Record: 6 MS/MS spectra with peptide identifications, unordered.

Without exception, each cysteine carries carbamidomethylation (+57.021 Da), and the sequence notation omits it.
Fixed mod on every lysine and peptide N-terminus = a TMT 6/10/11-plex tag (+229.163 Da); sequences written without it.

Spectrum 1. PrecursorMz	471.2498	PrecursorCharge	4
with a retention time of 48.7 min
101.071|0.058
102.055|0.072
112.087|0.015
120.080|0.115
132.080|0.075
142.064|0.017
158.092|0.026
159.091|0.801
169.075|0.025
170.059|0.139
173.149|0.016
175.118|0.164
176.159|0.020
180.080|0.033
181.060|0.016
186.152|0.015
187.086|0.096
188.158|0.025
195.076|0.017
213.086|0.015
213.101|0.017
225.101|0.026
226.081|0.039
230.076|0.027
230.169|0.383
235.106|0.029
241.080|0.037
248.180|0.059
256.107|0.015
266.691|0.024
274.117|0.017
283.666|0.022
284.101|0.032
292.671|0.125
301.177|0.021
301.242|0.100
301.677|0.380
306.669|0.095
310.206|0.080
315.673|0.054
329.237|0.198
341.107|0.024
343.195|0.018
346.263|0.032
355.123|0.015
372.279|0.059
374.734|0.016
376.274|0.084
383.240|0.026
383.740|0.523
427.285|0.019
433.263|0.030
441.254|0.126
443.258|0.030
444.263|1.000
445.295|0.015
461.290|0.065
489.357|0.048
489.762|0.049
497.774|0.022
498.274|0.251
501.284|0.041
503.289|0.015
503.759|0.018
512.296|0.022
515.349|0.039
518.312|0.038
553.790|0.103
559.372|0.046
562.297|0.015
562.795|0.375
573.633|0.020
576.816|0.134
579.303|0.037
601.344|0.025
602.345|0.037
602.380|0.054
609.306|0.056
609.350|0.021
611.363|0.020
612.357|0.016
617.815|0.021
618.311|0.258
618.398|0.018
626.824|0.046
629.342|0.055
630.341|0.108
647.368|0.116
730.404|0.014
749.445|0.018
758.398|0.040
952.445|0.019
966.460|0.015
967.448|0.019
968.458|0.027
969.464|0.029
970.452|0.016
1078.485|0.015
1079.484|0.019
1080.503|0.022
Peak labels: 175.118: y1, 266.691: y2++, 310.206: y3++, 383.740: y4++, 441.254: y5++, 498.274: y6++, 562.795: y7++, 626.824: y8++, 329.237: b1, 444.263: b2, 630.341: b3, 758.398: b4, 158.092: y1-NH3, 515.349: y2-NH3, 602.380: y3-NH3, 749.445: y4-NH3, 374.734: y4-H2O++, 489.762: y6-NH3++, 553.790: y7-H2O++, 617.815: y8-H2O++, 618.311: y8-NH3++, 301.242: a1, 602.345: a3, 730.404: a4, 230.076: internal-ND, 235.106: internal-FS, 427.285: internal-SK-H2O, 445.295: internal-SK, 101.071: imm(Q), 102.055: imm(E), 112.087: imm(R-NH3), 120.080: imm(F), 159.091: imm(W), 230.169: whole tag
Candidate sequences:
#1 VDWQENDFSKR 99%

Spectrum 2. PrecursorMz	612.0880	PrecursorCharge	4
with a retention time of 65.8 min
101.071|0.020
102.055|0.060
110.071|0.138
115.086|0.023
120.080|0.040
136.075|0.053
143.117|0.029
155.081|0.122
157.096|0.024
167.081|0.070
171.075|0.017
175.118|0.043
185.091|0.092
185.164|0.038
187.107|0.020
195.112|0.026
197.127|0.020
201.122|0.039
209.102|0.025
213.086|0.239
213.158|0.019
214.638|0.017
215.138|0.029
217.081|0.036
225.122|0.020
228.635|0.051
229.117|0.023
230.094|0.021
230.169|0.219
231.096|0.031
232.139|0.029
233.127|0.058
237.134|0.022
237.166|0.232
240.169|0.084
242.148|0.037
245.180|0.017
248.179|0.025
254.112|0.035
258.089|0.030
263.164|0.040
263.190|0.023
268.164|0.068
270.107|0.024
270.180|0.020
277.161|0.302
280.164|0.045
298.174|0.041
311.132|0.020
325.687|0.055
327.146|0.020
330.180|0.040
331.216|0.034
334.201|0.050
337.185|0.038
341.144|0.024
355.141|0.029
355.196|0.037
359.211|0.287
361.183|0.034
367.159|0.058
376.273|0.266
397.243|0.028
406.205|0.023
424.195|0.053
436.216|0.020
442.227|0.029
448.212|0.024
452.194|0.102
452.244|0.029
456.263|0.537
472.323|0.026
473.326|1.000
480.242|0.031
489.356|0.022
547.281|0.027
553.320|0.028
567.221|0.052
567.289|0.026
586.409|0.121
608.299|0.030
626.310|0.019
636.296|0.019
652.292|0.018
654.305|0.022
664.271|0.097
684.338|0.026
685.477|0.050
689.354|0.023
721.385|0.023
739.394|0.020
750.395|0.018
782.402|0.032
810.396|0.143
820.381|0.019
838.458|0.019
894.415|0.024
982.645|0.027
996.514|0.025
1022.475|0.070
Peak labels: 376.273: y1, 473.326: y2, 237.166: y2++, 586.409: y3, 685.477: y4, 982.645: y7, 359.211: b1, 456.263: b2, 553.320: b3, 810.396: b5, 1022.475: b7, 331.216: a1, 782.402: a5, 155.081: internal-PG, 157.096: internal-SP-CO, 167.081: internal-SP-H2O, 185.091: internal-SP, 185.164: internal-IV-CO, 195.112: internal-PP, 201.122: internal-IS, 213.086: internal-PD, 213.158: internal-IV, 230.094: internal-PC-CO, 258.089: internal-PC, 268.164: internal-PGI, 270.107: internal-DPG, 280.164: internal-PSI-H2O, 298.174: internal-PSI, 355.141: internal-PPC, 355.196: internal-PGIS, 367.159: internal-PDPG, 397.243: internal-PSIV, 442.227: internal-PGISS, 452.194: internal-PPPC, 480.242: internal-PDPGI, 567.221: internal-PPCPD, 664.271: internal-PPPCPD, 102.055: imm(E), 230.169: whole tag
Candidate sequences:
#1 EPPPCPDPGISSPSIVLPK 99%

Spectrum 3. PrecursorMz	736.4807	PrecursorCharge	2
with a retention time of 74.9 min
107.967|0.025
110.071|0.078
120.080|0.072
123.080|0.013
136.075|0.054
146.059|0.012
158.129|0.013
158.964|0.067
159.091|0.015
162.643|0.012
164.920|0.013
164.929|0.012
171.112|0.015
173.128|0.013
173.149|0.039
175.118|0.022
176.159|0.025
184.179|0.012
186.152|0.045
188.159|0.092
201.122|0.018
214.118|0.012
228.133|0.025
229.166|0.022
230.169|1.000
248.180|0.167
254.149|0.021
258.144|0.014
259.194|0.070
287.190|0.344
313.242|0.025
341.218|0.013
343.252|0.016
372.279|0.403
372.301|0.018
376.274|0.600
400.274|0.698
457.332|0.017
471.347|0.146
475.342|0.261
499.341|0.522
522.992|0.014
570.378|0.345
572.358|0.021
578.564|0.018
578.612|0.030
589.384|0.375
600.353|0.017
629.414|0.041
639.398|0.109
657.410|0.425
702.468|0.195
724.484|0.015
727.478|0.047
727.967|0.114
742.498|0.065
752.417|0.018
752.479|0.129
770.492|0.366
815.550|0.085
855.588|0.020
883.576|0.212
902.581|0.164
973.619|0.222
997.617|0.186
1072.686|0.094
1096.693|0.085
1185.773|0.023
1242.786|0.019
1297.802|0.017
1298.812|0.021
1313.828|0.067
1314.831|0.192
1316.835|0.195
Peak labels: 376.274: y1, 475.342: y2, 589.384: y3, 702.468: y4, 815.550: y5, 902.581: y6, 973.619: y7, 1072.686: y8, 1185.773: y9, 287.190: b1, 400.274: b2, 499.341: b3, 570.378: b4, 657.410: b5, 770.492: b6, 883.576: b7, 997.617: b8, 1096.693: b9, 457.332: y2-H2O, 572.358: y3-NH3, 639.398: b5-H2O, 752.479: b6-H2O, 259.194: a1, 372.279: a2, 471.347: a3, 629.414: a5, 742.498: a6, 727.478: parent-H2O++, 727.967: parent-NH3++, 171.112: internal-VA, 173.128: internal-SL-CO, 201.122: internal-SL, 214.118: internal-NV, 228.133: internal-IN, 258.144: internal-VAS, 341.218: internal-LIN, 230.169: whole tag
Candidate sequences:
#1 GLVASLINVK 99%

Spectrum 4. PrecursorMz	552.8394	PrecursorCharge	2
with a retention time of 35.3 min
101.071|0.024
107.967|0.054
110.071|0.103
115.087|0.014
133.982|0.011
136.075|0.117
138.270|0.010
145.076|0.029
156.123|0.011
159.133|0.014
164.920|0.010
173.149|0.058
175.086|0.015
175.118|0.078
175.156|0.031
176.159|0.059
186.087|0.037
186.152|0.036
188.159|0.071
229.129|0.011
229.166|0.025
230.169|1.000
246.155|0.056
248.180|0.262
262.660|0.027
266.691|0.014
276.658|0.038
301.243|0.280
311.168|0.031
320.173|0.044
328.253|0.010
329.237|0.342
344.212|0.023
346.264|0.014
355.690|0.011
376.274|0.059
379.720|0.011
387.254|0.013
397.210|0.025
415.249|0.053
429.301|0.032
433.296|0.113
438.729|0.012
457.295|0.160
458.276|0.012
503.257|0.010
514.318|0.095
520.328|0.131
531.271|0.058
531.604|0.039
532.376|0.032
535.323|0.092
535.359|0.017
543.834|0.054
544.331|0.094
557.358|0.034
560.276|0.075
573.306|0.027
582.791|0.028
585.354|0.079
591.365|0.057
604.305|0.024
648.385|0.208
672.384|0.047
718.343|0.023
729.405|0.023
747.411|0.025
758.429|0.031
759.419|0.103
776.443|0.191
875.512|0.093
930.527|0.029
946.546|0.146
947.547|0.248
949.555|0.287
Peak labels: 376.274: y1, 433.296: y2, 520.328: y3, 591.365: y4, 648.385: y5, 776.443: y6, 329.237: b1, 457.295: b2, 514.318: b3, 585.354: b4, 672.384: b5, 729.405: b6, 758.429: y6-H2O, 759.419: y6-NH3, 379.720: y6-H2O++, 301.243: a1, 429.301: a2, 557.358: a4, 543.834: parent-H2O++, 544.331: parent-NH3++, 101.071: imm(Q), 230.169: whole tag
Candidate sequences:
#1 VQGASGK 99%

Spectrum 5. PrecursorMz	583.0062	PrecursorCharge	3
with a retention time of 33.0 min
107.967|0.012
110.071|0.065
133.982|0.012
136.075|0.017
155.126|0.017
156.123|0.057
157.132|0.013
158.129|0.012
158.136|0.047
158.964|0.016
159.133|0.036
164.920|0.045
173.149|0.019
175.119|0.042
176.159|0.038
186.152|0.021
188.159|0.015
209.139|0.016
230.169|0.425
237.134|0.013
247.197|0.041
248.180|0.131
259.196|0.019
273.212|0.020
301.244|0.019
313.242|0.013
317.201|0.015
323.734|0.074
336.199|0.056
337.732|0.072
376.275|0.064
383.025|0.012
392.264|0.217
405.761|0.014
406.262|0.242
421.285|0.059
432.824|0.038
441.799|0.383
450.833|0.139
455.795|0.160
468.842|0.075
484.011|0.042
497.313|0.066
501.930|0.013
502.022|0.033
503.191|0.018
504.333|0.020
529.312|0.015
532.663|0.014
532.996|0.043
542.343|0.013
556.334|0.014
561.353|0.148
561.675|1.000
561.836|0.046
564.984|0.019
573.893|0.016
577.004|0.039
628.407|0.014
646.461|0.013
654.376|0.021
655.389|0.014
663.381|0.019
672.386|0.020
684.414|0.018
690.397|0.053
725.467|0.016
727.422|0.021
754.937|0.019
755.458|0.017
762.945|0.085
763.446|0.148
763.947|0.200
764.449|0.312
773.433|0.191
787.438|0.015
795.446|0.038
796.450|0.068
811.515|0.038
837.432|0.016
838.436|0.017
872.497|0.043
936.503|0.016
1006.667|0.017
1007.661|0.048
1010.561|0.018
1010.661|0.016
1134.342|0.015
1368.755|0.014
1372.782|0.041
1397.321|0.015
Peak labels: 376.275: y1, 504.333: y2, 561.353: y3, 690.397: y4, 837.432: y5, 936.503: y6, 317.201: b1, 337.732: b2++, 811.515: b3, 406.262: b3++, 455.795: b4++, 529.312: b5++, 672.386: y4-H2O, 773.433: y5-CH4SO, 872.497: y6-CH4SO, 646.461: a2, 561.675: parent-CH4SO+++, 577.004: parent-H2O+++, 110.071: imm(H), 230.169: whole tag, 838.436: y5 isotope
Candidate sequences:
#1 SKHVM[Oxidation]EGQK 99%

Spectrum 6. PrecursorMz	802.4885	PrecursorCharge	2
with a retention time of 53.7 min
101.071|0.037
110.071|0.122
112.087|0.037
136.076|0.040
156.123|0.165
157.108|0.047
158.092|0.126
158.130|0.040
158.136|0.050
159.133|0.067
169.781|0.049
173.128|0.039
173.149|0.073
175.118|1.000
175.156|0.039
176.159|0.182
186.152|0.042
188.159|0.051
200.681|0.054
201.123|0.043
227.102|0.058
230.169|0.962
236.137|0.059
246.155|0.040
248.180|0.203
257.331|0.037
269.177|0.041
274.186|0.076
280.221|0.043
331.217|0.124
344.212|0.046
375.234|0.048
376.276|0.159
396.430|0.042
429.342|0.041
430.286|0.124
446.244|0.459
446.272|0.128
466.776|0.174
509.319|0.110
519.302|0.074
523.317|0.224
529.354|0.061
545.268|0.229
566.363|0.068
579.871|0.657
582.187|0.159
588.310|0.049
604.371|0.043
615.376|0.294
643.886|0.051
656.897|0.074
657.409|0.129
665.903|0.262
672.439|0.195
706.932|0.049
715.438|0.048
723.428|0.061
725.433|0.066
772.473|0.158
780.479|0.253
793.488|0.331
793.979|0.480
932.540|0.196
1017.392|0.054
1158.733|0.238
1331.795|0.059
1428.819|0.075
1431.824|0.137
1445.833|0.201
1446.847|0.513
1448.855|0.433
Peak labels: 175.118: y1, 274.186: y2, 375.234: y3, 446.272: y4, 672.439: y6, 331.217: b1, 446.244: b2, 932.540: b4, 523.317: b5++, 615.376: b7++, 665.903: b8++, 715.438: b9++, 157.108: y1-H2O, 158.092: y1-NH3, 656.897: b8-H2O++, 793.488: parent-H2O++, 793.979: parent-NH3++, 173.128: internal-TV-CO, 201.123: internal-TV, 112.087: imm(R-NH3), 230.169: whole tag
Candidate sequences:
#1 TDKELIATVR 99%

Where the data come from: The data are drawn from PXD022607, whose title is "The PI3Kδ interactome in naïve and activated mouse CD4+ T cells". The sample comes from Mus musculus. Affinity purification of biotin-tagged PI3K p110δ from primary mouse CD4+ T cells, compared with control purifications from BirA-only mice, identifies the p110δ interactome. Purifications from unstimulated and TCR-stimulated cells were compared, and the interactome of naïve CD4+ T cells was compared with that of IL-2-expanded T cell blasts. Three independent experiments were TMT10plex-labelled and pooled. Recorded for this sample: material: CD4+ T cell blasts; extract: streptavidin affinity purification; mixed: p110δ-AviTag vs control pull-down, unstimulated vs TCR-stimulated. Enzyme used for proteolysis: trypsin. Run on Q Exactive Plus, fragmented with HCD.